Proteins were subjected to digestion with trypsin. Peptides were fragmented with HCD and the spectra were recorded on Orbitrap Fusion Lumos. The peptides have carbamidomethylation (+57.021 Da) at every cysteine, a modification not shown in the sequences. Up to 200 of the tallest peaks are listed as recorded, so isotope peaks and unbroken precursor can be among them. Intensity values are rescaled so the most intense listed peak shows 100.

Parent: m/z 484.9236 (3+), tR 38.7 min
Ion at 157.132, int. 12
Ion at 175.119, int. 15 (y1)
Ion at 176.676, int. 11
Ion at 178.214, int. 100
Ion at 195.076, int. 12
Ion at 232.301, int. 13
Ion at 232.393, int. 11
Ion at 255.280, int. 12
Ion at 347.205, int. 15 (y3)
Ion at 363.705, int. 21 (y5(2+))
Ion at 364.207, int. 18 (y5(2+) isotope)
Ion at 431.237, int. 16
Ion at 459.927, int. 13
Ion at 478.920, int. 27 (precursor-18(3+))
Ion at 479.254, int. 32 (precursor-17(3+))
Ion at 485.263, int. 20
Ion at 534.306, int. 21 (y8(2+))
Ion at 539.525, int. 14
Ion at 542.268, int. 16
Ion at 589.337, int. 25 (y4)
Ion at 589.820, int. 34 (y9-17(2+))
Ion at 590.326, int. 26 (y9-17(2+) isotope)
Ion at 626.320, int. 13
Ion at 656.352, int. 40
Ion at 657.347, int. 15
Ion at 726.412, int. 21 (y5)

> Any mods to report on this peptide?
Yes, record a diglycine remnant of ubiquitin on K8.

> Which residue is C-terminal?
That is arginine (R).

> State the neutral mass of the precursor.
Taking the proton mass 1.00728 off the m/z and then multiplying by 3 gives 1451.749 Da.

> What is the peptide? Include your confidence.
QEQDLLHK[GG]TAR
Confidence in the match: high
Close rivals: none

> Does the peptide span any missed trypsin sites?
There are none.

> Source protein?
Myb-binding protein 1A (MYBBP1A, Q9BQG0), residues 867 to 877.